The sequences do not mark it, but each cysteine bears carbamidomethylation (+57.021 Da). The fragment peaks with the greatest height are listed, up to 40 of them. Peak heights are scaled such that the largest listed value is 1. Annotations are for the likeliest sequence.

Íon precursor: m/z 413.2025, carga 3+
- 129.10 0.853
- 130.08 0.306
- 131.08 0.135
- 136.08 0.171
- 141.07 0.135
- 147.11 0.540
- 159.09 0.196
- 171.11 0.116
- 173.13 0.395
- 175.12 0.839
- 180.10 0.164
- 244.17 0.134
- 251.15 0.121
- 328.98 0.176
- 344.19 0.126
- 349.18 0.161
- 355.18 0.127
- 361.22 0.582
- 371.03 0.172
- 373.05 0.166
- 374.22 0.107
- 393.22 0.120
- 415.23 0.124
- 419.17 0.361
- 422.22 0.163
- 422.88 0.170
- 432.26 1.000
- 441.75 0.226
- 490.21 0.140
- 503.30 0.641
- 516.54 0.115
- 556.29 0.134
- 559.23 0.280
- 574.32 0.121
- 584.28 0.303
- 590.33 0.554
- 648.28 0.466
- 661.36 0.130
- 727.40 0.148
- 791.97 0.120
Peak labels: y1 +R = 175.12; y3 +SV = 361.22; y4 +A = 432.26; y5 +A = 503.30; y6 +S = 590.33; y7 +A = 661.36; b3 +RM(+15.99)D = 419.17; b4 +A = 490.21; y3-NH3 = 344.19; y4-NH3 = 415.23; b3-CH4SO = 355.18; b5-H2O = 559.23; b6-CH4SO = 584.28
Proposed peptides: {"RM(+15.99)DASASAASVR": 0.99}
Modifications: oxidation on M2
Molecular formula: C47H84N18O19S
Calculated monoisotopic mass: 1236.5881 Da
Error: -1.9 ppm
Intensity explained: 47%
Bonds covered: 8 of 11
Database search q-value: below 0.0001
Protein match: Aflatoxin B1 aldehyde reductase member 2 (Akr7a2, Q8CG76)
Taxon: Mus musculus
Neutral mass: 1236.586 Da

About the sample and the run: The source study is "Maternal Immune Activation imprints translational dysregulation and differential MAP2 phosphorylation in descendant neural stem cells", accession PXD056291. The sample derives from Mus musculus. Recorded for this sample: material: neural stem cell line from fetal forebrain. The protease here was trypsin. The peptides were measured on Q Exactive.